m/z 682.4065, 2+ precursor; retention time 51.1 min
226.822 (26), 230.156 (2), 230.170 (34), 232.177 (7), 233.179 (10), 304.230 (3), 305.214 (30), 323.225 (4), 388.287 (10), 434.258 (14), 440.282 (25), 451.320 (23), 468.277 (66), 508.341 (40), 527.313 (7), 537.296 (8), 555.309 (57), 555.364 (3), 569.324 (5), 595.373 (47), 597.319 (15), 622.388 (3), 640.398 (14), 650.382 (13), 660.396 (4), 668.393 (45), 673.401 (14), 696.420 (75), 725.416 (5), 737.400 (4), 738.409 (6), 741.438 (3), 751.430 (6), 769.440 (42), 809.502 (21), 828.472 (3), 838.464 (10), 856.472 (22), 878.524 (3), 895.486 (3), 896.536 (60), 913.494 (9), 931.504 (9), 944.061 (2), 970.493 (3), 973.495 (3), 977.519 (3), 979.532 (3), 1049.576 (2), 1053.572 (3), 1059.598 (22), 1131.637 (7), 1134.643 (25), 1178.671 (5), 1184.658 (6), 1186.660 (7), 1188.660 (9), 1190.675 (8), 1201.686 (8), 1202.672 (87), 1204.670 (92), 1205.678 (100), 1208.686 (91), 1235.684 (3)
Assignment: [TMTpro]-YSITSGK[TMTpro] (prob. 99%)
Formula: C49[13C]14H104N10[15N]4O18; Calculated monoisotopic mass: 1362.8004 Da; Matched intensity: 49%; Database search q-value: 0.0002; Protein match: Signal peptide peptidase (sppA, Q6MP04); Taxon: Bdellovibrio bacteriovorus; Order not fixed by the main ion series: none
Annotated peaks:
  305.214 whole tag
  440.282 a1
  451.320 y1
  468.277 b1
  508.341 y2
  527.313 a2
  537.296 b2-18
  555.309 b2
  595.373 y3
  640.398 a3
  650.382 b3-18
  668.393 b3
  673.401 prec-18(2+)
  696.420 y4
  751.430 b4-18
  769.440 b4
  809.502 y5
  828.472 a5
  838.464 b5-18
  856.472 b5
  878.524 y6-18
  895.486 b6-18
  896.536 y6
  913.494 b6

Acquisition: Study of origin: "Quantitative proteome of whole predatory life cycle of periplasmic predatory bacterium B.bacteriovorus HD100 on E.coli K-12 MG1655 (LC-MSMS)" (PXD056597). The origin of the sample is Bdellovibrio bacteriovorus HD100. Recorded for this sample: strain: HD100 and K-12 MG1655; material: cell pellet; genotype: wild type; medium: Ca/HEPES buffer. Protease: trypsin. Spectrometer: Orbitrap Fusion Lumos.